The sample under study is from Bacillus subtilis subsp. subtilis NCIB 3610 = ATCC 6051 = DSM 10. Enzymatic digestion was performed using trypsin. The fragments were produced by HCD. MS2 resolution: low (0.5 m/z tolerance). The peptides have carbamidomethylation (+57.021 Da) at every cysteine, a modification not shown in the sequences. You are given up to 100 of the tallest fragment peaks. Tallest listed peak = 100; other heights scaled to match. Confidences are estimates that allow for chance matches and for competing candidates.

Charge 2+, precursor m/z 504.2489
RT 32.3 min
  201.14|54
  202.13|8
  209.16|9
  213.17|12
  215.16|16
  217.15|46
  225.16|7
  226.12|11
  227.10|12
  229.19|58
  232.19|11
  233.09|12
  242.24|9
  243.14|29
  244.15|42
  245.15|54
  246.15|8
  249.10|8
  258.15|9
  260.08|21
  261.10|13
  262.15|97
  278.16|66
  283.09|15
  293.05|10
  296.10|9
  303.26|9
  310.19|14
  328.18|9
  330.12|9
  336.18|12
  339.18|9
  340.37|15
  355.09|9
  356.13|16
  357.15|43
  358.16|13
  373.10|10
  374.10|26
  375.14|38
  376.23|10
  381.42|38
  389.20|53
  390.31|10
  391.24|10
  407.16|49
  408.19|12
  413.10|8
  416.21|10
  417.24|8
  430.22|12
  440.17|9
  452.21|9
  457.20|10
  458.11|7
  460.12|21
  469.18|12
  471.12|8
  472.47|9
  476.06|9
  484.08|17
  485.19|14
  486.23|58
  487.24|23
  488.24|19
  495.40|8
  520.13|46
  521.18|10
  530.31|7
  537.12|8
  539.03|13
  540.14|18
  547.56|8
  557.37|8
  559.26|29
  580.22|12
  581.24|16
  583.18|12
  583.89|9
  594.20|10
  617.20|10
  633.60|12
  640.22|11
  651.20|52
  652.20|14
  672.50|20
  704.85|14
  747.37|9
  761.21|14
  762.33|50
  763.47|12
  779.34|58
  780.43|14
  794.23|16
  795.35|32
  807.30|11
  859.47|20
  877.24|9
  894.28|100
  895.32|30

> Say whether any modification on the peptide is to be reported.
No modifications to list.

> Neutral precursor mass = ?
A neutral mass of 1006.483 Da follows from (m/z − 1.00728) × 2.

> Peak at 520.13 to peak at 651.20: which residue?
For a gap of 131.07, the match is methionine (M), with residue mass 131.04.

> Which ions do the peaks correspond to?
278.16 -> y_2 +MK, 407.16 -> y_3 +E, 520.13 -> y_4 +I, 651.20 -> y_5 +M, 779.34 -> y_6 +Q, 894.28 -> y_7 +D, 229.19 -> b_2 +LD, 357.15 -> b_3 +Q, 260.08 -> y_2-H2O, 339.18 -> b_3-H2O, 471.12 -> b_4-NH3, 583.18 -> b_5-H2O, 201.14 -> a_2, 495.40 -> parent-H2O++, 358.16 -> b_3 isotope, 408.19 -> y_3 isotope, 521.18 -> y_4 isotope, 652.20 -> y_5 isotope, 780.43 -> y_6 isotope, 895.32 -> y_7 isotope

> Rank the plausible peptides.
LDQMIEMK
Assignment confidence: high, 99%
Other candidates: -

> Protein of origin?
tRNA nuclease WapA (wapA, Q07833), residues 1834 to 1841.

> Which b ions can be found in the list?
b2 and b3.

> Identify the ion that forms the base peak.
The identity of the m/z 894.28 peak is y_7: the last 7 residues (DQMIEMK), charge 1+.

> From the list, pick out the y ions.
y2, y3, y4, y5, y6 and y7.